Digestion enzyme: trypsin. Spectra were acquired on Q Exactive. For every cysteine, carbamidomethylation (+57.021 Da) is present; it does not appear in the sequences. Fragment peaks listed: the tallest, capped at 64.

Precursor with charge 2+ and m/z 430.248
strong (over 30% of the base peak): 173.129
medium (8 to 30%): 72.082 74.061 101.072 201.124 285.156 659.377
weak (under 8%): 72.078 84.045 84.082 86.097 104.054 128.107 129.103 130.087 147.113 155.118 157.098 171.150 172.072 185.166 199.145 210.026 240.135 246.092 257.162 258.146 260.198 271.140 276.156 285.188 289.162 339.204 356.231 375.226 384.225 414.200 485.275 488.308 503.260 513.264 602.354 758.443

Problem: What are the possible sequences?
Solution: TVGNLVEK (very high, 99%)

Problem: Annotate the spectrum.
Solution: 72.08 immonium V | 74.06 a1 | 84.05 immonium E-H2O | 84.08 immonium K-NH3 | 86.10 immonium L/I | 129.10 y1-H2O | 130.09 y1-NH3 | 147.11 y1 | 157.10 internal-VG | 172.07 internal-GN | 173.13 a2 | 201.12 b2 | 240.14 b3-H2O | 258.15 b3 | 271.14 internal-VGN | 276.16 y2 | 285.16 internal-GNL | 375.23 y3 | 384.23 internal-VGNL | 485.28 b5 | 488.31 y4 | 602.35 y5 | 659.38 y6 | 758.44 y7

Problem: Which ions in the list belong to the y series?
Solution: y1, y2, y3, y4, y5, y6 and y7.